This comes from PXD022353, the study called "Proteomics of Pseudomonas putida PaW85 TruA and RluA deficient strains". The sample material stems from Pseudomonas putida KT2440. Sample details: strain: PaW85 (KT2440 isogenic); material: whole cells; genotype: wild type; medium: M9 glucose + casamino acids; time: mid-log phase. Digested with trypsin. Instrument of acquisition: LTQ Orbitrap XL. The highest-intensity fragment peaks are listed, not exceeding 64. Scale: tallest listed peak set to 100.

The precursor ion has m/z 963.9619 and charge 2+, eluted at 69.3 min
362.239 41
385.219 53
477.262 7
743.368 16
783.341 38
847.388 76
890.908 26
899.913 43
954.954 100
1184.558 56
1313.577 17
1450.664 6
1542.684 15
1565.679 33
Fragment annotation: {"362.24": "y3 +KSK", "477.26": "y4 +D", "743.37": "y6 +EH", "1542.68": "y13", "385.22": "b3 +RID", "1184.56": "b10", "1313.58": "b11 +E", "1450.66": "b12 +H", "1565.68": "b13 +D", "783.34": "b13^2", "847.39": "b14^2 +K", "890.91": "b15^2 +S", "954.95": "p-18^2"}
Top candidate: RIDTYYGSLDEHDKSK (confidence 0.90)
Modifications: none
Calculated monoisotopic mass: 1925.9119 Da
Precursor error: -1.4 ppm
Backbone bonds with an ion: 7 of 15
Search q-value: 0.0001
Protein: Histidine-specific outer membrane porin D (opdC, Q88PP9)
Position in protein: 195-210